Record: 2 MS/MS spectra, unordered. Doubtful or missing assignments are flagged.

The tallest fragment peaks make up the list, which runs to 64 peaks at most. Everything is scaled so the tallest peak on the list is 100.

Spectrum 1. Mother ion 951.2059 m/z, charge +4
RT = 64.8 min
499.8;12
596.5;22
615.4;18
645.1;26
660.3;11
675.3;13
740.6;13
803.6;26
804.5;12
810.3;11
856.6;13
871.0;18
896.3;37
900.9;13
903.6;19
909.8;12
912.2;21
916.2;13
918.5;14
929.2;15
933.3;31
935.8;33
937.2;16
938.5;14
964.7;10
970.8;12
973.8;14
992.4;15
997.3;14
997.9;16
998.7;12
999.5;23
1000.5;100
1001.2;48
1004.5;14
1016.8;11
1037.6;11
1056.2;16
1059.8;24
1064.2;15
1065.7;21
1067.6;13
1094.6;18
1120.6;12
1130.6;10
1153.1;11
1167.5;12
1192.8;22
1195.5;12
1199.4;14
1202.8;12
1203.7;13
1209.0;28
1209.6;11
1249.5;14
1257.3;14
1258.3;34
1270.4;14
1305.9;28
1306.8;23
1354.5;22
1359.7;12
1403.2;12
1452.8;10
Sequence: YGPQYGHPPPPPPPPEYGPHADSPVLM(+15.99)VYGLDQSK picked at isotope +1 (65%) / something else (35%)
Fragment assignments:
499.8;12 (?)
596.5;22 (b11++)
615.4;18 (?)
645.1;26 (b12++)
660.3;11 (?)
675.3;13 (?)
740.6;13 (?)
803.6;26 (b7+)
804.5;12 (b7+ isotope)
810.3;11 (?)
856.6;13 (?)
871.0;18 (?)
896.3;37 (?)
900.9;13 (?)
903.6;19 (?)
909.8;12 (?)
912.2;21 (?)
916.2;13 (?)
918.5;14 (?)
929.2;15 (?)
933.3;31 (?)
935.8;33 (y26+++)
937.2;16 (y17++)
938.5;14 (?)
964.7;10 (?)
970.8;12 (?)
973.8;14 (?)
992.4;15 (?)
997.3;14 (?)
997.9;16 (?)
998.7;12 (?)
999.5;23 (?)
1000.5;100 (y28+++)
1001.2;48 (?)
1004.5;14 (?)
1016.8;11 (?)
1037.6;11 (?)
1056.2;16 (?)
1059.8;24 (?)
1064.2;15 (?)
1065.7;21 (?)
1067.6;13 (?)
1094.6;18 (b10+)
1120.6;12 (?)
1130.6;10 (?)
1153.1;11 (?)
1167.5;12 (?)
1192.8;22 (?)
1195.5;12 (?)
1199.4;14 (?)
1202.8;12 (?)
1203.7;13 (?)
1209.0;28 (y22++)
1209.6;11 (?)
1249.5;14 (?)
1257.3;14 (y23++)
1258.3;34 (b24-H2O++)
1270.4;14 (?)
1305.9;28 (y24++)
1306.8;23 (?)
1354.5;22 (y25++)
1359.7;12 (?)
1403.2;12 (?)
1452.8;10 (y13+)

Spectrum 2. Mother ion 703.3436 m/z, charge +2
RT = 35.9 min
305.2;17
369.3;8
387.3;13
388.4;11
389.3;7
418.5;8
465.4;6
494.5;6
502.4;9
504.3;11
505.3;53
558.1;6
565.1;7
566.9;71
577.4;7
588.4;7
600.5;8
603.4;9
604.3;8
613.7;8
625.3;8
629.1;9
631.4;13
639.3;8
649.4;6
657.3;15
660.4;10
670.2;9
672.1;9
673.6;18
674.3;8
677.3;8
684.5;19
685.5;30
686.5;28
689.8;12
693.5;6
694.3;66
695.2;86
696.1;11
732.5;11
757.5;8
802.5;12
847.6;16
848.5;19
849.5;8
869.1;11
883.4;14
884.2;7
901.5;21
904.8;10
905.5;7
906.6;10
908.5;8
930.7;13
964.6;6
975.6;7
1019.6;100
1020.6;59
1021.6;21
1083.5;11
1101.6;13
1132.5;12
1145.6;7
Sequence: SGELN(+0.98)GDQVSLGTK (98%)
Mass error: -0.4 ppm
Fragment assignments:
305.2;17 (y3+)
369.3;8 (b4-H2O+)
387.3;13 (b4+)
388.4;11 (?)
389.3;7 (?)
418.5;8 (y4+)
465.4;6 (?)
494.5;6 (?)
502.4;9 (b5+)
504.3;11 (?)
505.3;53 (y5+)
558.1;6 (?)
565.1;7 (?)
566.9;71 (y11++)
577.4;7 (?)
588.4;7 (?)
600.5;8 (?)
603.4;9 (?)
604.3;8 (?)
613.7;8 (?)
625.3;8 (?)
629.1;9 (?)
631.4;13 (y12++)
639.3;8 (?)
649.4;6 (?)
657.3;15 (b7-NH3+)
660.4;10 (?)
670.2;9 (?)
672.1;9 (?)
673.6;18 (?)
674.3;8 (?)
677.3;8 (?)
684.5;19 (?)
685.5;30 (?)
686.5;28 (?)
689.8;12 (?)
693.5;6 (?)
694.3;66 (prec-H2O++)
695.2;86 (?)
696.1;11 (?)
732.5;11 (y7+)
757.5;8 (?)
802.5;12 (b8+)
847.6;16 (y8+)
848.5;19 (?)
849.5;8 (?)
869.1;11 (?)
883.4;14 (b9-H2O+)
884.2;7 (?)
901.5;21 (b9+)
904.8;10 (?)
905.5;7 (?)
906.6;10 (?)
908.5;8 (?)
930.7;13 (?)
964.6;6 (?)
975.6;7 (?)
1019.6;100 (y10+)
1020.6;59 (y10+ isotope)
1021.6;21 (?)
1083.5;11 (b11-H2O+)
1101.6;13 (b11+)
1132.5;12 (y11+)
1145.6;7 (?)

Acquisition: Taxonomy: Homo sapiens. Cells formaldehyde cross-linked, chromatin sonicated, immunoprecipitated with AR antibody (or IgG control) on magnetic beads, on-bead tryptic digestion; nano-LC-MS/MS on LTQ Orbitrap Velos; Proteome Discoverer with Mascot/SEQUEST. Peptides were produced with trypsin as the protease. The spectra come from LTQ Orbitrap Velos, and fragmentation was by CID. The fragment scans are low resolution (about ±0.5 m/z).